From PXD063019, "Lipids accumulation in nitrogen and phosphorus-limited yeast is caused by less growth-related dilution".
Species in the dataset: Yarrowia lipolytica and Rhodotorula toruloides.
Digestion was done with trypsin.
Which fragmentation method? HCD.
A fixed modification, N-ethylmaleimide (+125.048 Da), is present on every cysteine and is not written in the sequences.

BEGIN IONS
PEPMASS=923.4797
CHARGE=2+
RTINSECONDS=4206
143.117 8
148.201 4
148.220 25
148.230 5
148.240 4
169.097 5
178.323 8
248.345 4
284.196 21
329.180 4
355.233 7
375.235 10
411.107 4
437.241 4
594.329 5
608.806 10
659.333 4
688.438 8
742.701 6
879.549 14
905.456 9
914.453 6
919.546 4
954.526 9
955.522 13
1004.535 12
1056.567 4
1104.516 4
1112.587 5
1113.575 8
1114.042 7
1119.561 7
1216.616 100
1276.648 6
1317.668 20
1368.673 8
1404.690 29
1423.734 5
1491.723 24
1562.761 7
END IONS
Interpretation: GILASSTPDSNDLSISLR
Confidence: almost certain
Theoretical neutral mass: 1844.9480 Da
Intensity explained: 60%
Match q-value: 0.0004
Order not fixed by the main ion series: G1-L3, S10-D12, L13-I15, S16-R18
Matched peaks:
y3: 375.235
y6: 688.438
y9: 1004.535
y10: 1119.561
y11: 1216.616
y11++: 608.806
y12: 1317.668
y12++: 659.333
y13: 1404.690
y14: 1491.723
y15: 1562.761
b3: 284.196
b4: 355.233
a2: 143.117